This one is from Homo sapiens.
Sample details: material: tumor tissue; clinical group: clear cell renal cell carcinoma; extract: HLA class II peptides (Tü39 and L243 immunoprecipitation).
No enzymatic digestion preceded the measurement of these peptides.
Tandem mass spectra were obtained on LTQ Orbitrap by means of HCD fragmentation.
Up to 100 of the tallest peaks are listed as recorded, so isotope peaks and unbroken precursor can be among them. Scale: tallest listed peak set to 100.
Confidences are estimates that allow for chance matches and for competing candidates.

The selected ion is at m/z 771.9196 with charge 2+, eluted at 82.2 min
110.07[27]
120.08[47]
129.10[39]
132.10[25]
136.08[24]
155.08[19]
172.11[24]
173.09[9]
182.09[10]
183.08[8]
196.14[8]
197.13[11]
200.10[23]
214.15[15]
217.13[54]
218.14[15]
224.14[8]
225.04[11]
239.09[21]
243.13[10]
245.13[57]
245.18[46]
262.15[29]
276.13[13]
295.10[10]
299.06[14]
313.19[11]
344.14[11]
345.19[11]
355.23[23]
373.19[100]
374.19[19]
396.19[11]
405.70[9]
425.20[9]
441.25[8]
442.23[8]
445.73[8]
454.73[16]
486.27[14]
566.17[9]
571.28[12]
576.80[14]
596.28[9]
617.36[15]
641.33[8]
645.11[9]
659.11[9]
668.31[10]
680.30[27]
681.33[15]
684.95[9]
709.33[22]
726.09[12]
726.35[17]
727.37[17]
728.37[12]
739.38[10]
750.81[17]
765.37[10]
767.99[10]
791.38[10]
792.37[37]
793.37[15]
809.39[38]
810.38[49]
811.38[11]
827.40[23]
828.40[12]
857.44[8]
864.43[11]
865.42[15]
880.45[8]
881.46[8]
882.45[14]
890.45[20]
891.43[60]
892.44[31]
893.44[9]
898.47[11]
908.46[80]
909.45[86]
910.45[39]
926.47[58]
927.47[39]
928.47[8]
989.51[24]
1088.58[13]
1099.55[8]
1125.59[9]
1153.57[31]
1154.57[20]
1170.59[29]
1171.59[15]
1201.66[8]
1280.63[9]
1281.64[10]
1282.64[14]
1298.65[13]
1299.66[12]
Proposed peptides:
1. QALEFHTVPFQLL: confident
Modified residues: none; Elemental formula: C74H111N17O19; Error: +0.3 ppm; Share of listed intensity explained: 62%; Cleavages seen: 9 of 12; Protein's organism: Homo sapiens; Observed mass: 1541.825 Da; Order not fixed by the main ion series: Q1-A2, F5-H6, P9-F10
Annotated peaks: {"110.07": "immonium H", "120.08": "immonium F", "132.10": "y1", "172.11": "a2", "182.09": "b2-H2O", "183.08": "b2-NH3", "197.13": "internal VP", "200.10": "b2", "217.13": "internal PF-CO", "218.14": "internal PF-CO isotope", "243.13": "internal LE", "245.13": "internal PF", "245.18": "y2", "276.13": "internal FQ", "313.19": "b3", "355.23": "y3-H2O", "373.19": "internal PFQ", "374.19": "internal PFQ isotope", "425.20": "b4-NH3", "442.23": "b4", "454.73": "b8-H2O++", "486.27": "internal PFQL", "571.28": "b5-H2O", "576.80": "b10-H2O++", "617.36": "y5", "709.33": "b6-NH3", "726.35": "b6", "809.39": "b7-H2O", "810.38": "b7-NH3", "811.38": "b7-NH3 isotope", "827.40": "b7", "828.40": "b7 isotope", "898.47": "a8", "908.46": "b8-H2O", "909.45": "b8-NH3", "910.45": "b8-NH3 isotope", "926.47": "b8", "927.47": "b8 isotope", "928.47": "b8 2nd isotope", "1153.57": "b10-NH3", "1154.57": "b10-NH3 isotope", "1170.59": "b10", "1171.59": "b10 isotope", "1280.63": "b11-H2O", "1281.64": "b11-NH3", "1282.64": "b11-NH3 isotope", "1298.65": "b11", "1299.66": "b11 isotope"}